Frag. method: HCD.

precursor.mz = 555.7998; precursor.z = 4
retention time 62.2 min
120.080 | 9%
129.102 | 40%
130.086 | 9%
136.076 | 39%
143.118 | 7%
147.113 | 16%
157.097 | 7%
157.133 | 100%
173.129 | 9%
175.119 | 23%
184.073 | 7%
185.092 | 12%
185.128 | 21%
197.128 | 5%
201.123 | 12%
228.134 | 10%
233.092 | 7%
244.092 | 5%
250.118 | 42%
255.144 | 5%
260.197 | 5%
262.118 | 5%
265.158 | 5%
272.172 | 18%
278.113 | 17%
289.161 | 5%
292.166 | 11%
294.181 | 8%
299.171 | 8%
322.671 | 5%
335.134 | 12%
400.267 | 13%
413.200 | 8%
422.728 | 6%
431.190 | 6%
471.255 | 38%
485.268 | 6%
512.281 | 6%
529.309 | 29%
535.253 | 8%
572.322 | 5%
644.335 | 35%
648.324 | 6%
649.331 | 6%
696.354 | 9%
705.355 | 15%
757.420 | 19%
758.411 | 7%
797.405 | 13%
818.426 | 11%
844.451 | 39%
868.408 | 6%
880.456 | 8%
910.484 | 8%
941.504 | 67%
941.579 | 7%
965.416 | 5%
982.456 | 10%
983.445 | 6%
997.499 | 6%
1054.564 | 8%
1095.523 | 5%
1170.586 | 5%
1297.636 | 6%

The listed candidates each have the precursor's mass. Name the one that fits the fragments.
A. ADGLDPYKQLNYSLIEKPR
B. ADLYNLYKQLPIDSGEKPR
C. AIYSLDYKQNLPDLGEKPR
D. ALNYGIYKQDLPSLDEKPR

D. The b and y ions that match come to 6 for A, 5 for B, 6 for C and 14 for D.

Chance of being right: 99%
Marked peaks: 157.133 (a(2)), 941.504 (y(8)), 250.118 (int(NY-28)), 844.451 (y(7)), 136.076 (Y immonium), 471.255 (y(8)^2+), 644.335 (y(5)), 529.309 (y(4)), 175.119 (y(1)), 185.128 (b(2)), 757.420 (y(6)), 272.172 (y(2)), 278.113 (int(NY)), 400.267 (y(3)), 201.123 (int(SL)), 335.134 (int(NYG)), 185.092 (int(PS)), 292.166 (int(YK)), 228.134 (int(LN)), 173.129 (int(SL-28)), 299.171 (b(3)), 535.253 (int(YKQD)), 413.200 (int(DLPS)), 157.097 (int(PS-28)), 422.728 (y(7)^2+), 512.281 (y(4)-17), 485.268 (int(KQDL)), 322.671 (y(5)^2+), 244.092 (int(QD)), 265.158 (y(4)^2+), 255.144 (y(2)-17)